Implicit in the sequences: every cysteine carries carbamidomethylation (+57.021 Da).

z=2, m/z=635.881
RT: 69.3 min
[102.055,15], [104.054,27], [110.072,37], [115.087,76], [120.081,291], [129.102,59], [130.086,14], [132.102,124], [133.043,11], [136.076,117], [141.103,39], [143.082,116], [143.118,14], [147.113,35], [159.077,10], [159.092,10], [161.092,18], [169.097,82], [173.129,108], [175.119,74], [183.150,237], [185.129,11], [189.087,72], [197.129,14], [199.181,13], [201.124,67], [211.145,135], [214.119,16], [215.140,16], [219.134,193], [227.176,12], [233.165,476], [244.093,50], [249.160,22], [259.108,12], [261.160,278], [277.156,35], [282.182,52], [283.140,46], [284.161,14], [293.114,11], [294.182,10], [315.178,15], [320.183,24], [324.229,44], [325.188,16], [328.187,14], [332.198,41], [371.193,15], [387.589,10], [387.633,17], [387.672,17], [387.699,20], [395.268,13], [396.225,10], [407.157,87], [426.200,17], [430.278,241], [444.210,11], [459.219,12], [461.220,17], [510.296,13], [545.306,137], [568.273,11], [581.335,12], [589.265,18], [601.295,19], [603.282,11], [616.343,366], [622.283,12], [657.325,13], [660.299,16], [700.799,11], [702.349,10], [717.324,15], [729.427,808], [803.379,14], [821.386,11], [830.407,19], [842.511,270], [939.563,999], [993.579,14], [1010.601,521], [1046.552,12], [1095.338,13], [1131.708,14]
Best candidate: FIAPILADALAR, 0.99
Explained intensity: 73%; Cleavages seen: 8 of 11; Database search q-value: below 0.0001; Order taken from the database: F1-I2, A9-A11
Peaks accounted for: 120.081 -> immonium F, 141.103 -> internal AP-CO, 169.097 -> internal AP, 175.119 -> y1, 183.150 -> internal PI-CO, 185.129 -> internal IA, 199.181 -> internal IL-CO, 211.145 -> internal PI, 227.176 -> internal IL, 233.165 -> a2, 261.160 -> b2, 282.182 -> internal IAP, 324.229 -> internal PIL, 332.198 -> b3, 371.193 -> internal LADA, 395.268 -> internal IAPI, 430.278 -> y4, 510.296 -> internal PILAD, 545.306 -> y5, 581.335 -> internal PILADA, 616.343 -> y6, 729.427 -> y7, 842.511 -> y8, 939.563 -> y9, 993.579 -> y10-NH3, 1010.601 -> y10

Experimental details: Recorded for this sample: organism: Treponema phagedenis; material: cell pellet. Peptides were produced with trypsin as the protease. Note that the instrument was Q Exactive.